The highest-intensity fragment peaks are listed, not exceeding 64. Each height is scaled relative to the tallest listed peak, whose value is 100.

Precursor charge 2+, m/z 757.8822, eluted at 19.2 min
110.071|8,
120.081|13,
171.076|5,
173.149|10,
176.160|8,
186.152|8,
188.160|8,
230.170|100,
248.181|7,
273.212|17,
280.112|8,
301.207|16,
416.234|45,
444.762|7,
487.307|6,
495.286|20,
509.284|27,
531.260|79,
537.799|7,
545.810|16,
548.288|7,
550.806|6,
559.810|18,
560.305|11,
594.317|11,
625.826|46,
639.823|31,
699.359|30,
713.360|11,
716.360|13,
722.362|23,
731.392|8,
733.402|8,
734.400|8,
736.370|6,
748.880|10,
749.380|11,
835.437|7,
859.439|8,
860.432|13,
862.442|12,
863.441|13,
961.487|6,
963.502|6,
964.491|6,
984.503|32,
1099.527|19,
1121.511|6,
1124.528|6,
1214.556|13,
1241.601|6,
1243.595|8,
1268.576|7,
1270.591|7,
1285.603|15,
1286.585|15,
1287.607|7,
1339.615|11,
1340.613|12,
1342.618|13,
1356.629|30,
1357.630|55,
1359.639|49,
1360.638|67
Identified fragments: 984.503 -> y6 | 1099.527 -> y7 | 1214.556 -> y8 | 301.207 -> b1 | 416.234 -> b2 | 531.260 -> b3 | 444.762 -> b4 2+ | 509.284 -> b5 2+ | 559.810 -> b6 2+ | 639.823 -> b7 2+ | 713.360 -> b8 2+ | 550.806 -> b6-H2O 2+ | 273.212 -> a1 | 748.880 -> precursor-H2O 2+ | 120.081 -> F immonium | 230.170 -> tag ion | 749.380 -> precursor-H2O 2+ isotope
Putative peptide: [+229.1629]-ADDK[+229.1629]ETC[+57.0215]FA
Match confidence: 99%
Modifications: a TMT 6/10/11-plex tag on the N-terminus, a TMT 6/10/11-plex tag on K4 and carbamidomethylation on C7 | Calculated mass: 1513.7488 Da | Error: +0.7 ppm | Intensity explained: 41% | Backbone bonds with an ion: 8 of 8 | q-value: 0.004 | Source protein: Albumin (ALB, P02768) | Position in protein: 585-593 | Taxon: Homo sapiens | Cleavage: one end was not made by the enzyme

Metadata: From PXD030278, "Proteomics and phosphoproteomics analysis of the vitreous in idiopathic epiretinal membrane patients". Sampled organism(s): Homo sapiens. Recorded for this sample: material: vitreous humor. The digesting enzyme was trypsin. MS/MS on Orbitrap Exploris 480, fragmentation by HCD.